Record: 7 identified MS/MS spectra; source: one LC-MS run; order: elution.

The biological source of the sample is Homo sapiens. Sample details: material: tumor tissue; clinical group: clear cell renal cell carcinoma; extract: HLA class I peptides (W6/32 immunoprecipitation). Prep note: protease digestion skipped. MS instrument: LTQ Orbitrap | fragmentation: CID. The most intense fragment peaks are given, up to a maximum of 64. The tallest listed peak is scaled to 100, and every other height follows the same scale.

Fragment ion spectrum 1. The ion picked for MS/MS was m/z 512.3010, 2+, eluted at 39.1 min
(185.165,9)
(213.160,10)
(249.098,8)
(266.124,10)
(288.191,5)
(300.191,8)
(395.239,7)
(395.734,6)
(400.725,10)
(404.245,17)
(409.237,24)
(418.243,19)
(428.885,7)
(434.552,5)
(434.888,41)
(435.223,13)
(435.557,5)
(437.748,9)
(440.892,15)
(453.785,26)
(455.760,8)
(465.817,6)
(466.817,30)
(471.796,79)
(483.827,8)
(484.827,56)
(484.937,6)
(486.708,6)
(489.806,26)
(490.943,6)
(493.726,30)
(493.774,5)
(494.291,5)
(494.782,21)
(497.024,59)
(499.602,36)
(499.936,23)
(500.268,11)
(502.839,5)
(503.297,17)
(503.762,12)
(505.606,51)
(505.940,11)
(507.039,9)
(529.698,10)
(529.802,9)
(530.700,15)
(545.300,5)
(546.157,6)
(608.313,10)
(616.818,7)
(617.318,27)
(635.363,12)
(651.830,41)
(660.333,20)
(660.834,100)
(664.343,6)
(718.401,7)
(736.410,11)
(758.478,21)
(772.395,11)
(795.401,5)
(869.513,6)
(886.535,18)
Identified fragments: 249.098: b2-NH3; 266.124: b2; 288.191: y3; 409.237: b7-H2O^2+; 418.243: b7^2+; 437.748: b8-H2O^2+; 503.297: precursor-H2O^2+; 635.363: b5; 718.401: b6-H2O; 736.410: b6; 758.478: y7; 869.513: y8-NH3; 886.535: y8
Putative peptide: HQKQLTVGL
Certainty: 0.90
Organism: Homo sapiens

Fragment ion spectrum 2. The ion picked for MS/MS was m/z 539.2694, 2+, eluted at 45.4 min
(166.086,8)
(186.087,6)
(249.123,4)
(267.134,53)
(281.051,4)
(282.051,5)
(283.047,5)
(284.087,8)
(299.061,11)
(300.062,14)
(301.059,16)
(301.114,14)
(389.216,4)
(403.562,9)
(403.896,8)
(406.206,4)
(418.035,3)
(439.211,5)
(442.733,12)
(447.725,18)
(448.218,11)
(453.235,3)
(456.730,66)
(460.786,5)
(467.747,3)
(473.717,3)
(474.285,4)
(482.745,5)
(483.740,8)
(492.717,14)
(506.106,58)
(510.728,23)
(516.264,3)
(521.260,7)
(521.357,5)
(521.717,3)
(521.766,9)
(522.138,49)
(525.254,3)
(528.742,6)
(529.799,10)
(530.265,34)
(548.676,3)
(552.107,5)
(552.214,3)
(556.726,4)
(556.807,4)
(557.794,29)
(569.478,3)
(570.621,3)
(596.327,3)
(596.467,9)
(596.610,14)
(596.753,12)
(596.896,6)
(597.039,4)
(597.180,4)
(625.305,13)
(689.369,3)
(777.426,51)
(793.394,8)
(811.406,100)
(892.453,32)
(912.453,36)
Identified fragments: 166.086: y1; 186.087: b2; 249.123: y2-H2O; 267.134: y2; 284.087: b3-NH3; 301.114: b3; 389.216: y7^2+; 406.206: b8^2+; 447.725: b9-H2O^2+; 448.218: b9-NH3^2+; 453.235: y4; 456.730: b9^2+; 530.265: precursor-H2O^2+; 625.305: b6; 777.426: y7; 793.394: b8-H2O; 811.406: b8; 892.453: y8; 912.453: b9
Putative peptide: GQDPARSVTF
Certainty: 0.99
Organism: Homo sapiens

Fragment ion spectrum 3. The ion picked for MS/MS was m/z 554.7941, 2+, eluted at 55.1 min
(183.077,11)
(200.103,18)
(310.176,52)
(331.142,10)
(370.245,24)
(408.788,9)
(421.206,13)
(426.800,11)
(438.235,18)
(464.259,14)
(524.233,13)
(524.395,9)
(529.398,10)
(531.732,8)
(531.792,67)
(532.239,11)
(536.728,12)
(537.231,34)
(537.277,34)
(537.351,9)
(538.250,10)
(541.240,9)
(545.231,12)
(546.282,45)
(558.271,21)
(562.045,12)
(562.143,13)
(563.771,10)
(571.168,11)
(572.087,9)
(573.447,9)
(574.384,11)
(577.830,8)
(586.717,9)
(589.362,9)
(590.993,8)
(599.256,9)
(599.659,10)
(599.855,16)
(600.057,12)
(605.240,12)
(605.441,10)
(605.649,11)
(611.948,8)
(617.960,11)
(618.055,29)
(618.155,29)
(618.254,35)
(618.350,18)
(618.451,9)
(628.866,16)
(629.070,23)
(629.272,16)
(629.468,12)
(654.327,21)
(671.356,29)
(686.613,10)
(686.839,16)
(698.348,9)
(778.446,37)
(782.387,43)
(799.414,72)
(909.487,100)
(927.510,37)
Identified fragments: 183.077: b2-NH3; 200.103: b2; 310.176: y2; 331.142: b3; 370.245: internal LQK; 421.206: y3-NH3; 438.235: y3; 464.259: b8^2+; 541.240: b5-NH3; 546.282: precursor-NH3^2+; 558.271: b5; 654.327: b6-NH3; 671.356: b6; 778.446: y6; 782.387: b7-NH3; 799.414: b7; 909.487: y7; 927.510: b8
Putative peptide: AQMNLLQKY
Certainty: 0.99
Organism: Homo sapiens

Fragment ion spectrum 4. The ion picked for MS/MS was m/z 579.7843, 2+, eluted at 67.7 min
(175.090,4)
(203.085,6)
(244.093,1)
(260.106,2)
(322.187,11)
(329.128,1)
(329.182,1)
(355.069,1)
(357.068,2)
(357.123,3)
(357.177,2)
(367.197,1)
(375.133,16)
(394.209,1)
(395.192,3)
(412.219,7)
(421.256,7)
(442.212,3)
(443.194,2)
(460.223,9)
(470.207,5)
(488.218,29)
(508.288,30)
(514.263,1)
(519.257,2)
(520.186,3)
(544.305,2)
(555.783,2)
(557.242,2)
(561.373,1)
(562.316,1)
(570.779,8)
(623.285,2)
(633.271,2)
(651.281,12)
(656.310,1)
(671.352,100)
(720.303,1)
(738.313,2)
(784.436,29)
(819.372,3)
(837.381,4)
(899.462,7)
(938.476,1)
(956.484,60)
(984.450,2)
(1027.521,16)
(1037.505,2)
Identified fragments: 175.090: a2; 203.085: b2; 244.093: internal AGD; 260.106: b3; 322.187: y2; 357.123: b4-H2O; 357.177: internal AGDI; 375.133: b4; 421.256: y3; 460.223: a5; 470.207: b5-H2O; 488.218: b5; 508.288: y4; 514.263: y9^2+; 570.779: precursor-H2O^2+; 623.285: a6; 633.271: b6-H2O; 651.281: b6; 671.352: y5; 720.303: b7-H2O; 738.313: b7; 784.436: y6; 819.372: b8-H2O; 837.381: b8; 899.462: y7; 938.476: y8-H2O; 956.484: y8; 984.450: b9; 1027.521: y9
Putative peptide: MAGDIYSVFR
Certainty: 0.99
Organism: Homo sapiens

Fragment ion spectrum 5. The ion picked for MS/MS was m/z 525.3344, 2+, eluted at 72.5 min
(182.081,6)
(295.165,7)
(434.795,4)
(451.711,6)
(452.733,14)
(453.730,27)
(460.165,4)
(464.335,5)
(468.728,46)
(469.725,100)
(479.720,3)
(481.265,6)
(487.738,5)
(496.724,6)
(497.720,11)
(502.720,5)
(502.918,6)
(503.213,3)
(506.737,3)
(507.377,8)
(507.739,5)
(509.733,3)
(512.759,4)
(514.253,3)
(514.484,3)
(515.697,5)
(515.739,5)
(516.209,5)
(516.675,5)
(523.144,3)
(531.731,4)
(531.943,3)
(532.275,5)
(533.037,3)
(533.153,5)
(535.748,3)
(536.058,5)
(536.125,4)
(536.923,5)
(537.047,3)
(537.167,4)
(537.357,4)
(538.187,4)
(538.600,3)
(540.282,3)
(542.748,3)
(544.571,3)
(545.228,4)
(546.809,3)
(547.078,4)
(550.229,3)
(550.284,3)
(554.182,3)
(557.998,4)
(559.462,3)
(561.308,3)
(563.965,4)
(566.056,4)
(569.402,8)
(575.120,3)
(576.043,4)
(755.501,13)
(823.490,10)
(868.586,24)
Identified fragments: 182.081: y1; 295.165: y2; 434.795: b8^2+; 481.265: y4; 569.402: b5; 755.501: b7; 823.490: y7; 868.586: b8
Putative peptide: LLKITSVLY
Certainty: 0.95
Organism: Homo sapiens

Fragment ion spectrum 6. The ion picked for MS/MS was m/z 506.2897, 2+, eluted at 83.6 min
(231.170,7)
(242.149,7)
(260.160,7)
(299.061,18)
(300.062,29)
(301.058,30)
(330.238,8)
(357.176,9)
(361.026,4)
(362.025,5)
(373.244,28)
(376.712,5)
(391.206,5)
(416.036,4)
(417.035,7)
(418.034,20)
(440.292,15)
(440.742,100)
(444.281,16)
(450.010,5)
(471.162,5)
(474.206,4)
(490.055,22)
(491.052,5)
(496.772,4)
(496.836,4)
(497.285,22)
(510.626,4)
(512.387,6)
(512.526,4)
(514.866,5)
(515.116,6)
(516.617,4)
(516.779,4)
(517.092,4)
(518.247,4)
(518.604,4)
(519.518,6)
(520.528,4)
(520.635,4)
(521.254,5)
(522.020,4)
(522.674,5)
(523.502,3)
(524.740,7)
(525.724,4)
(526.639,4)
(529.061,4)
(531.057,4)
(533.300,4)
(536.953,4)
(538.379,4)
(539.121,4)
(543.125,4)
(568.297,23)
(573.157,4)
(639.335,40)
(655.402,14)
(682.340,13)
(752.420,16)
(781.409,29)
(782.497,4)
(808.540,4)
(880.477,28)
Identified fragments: 242.149: y2-H2O; 260.160: y2; 373.244: y3; 444.281: y4; 497.285: precursor-H2O^2+; 568.297: b5; 639.335: b6; 752.420: b7; 880.477: b8
Putative peptide: VEPLEAIQL
Certainty: 0.98
Organism: Homo sapiens

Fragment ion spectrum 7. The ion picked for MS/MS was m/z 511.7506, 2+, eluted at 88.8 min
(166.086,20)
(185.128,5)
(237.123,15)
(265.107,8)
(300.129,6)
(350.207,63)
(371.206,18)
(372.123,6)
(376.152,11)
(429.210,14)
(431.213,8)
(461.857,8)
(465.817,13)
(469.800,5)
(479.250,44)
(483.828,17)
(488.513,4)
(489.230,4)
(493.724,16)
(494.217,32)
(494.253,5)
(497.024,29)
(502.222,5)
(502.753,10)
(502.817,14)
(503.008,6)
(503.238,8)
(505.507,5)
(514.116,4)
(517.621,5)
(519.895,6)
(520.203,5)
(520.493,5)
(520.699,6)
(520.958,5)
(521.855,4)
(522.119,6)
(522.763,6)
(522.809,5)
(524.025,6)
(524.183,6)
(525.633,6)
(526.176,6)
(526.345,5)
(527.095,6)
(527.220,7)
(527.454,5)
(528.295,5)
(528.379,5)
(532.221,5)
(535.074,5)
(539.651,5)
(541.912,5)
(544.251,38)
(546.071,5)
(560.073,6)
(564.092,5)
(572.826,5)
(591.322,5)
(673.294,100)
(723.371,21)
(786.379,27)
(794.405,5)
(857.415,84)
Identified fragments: 166.086: y1; 185.128: internal LA; 237.123: y2; 300.129: b3; 350.207: y3; 479.250: y4; 503.238: precursor-NH3^2+; 527.220: b5-NH3; 544.251: b5; 673.294: b6; 723.371: y6; 786.379: b7; 857.415: b8
Putative peptide: GQNPFELAF
Certainty: 0.99
Organism: Homo sapiens